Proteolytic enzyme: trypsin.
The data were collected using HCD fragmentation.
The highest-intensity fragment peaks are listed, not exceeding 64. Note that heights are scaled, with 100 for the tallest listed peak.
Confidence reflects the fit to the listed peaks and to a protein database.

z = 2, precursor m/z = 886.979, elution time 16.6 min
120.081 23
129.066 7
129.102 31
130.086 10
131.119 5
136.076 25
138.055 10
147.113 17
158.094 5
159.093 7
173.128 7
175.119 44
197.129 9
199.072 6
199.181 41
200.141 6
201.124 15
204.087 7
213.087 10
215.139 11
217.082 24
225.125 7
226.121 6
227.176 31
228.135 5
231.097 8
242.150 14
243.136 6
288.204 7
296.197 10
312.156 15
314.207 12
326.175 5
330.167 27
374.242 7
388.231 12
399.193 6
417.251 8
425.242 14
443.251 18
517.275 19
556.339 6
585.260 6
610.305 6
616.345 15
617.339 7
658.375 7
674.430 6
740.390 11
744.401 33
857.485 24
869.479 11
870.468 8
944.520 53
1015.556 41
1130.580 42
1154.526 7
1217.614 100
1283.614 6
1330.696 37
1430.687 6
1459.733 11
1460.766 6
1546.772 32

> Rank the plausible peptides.
LLSELSDASIQVENVR (high, 90%)

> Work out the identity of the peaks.
158.094 [y1-NH3], 173.128 [int(LS-CO)], 175.119 [y1], 199.072 [int(SE-H2O)], 199.181 [a2], 200.141 [int(QV-CO)], 201.124 [int(LS)], 215.139 [int(EL-CO)], 217.082 [int(SE)], 225.125 [int(EL-H2O)], 227.176 [b2], 228.135 [int(QV)], 242.150 [int(IQ)], 243.136 [int(EL)], 296.197 [b3-H2O], 312.156 [int(LSE-H2O)], 314.207 [b3], 330.167 [int(LSE)], 388.231 [y3], 425.242 [b4-H2O], 443.251 [b4], 517.275 [y4], 556.339 [b5], 616.345 [y5], 740.390 [b7-H2O], 744.401 [y6], 857.485 [y7], 944.520 [y8], 1015.556 [y9], 1130.580 [y10], 1217.614 [y11], 1330.696 [y12], 1459.733 [y13], 1546.772 [y14]

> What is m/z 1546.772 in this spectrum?
m/z 1546.772 corresponds to y14, i.e. the last 14 residues (SELSDASIQVENVR), charge 1+.

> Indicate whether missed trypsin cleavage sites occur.
It has none.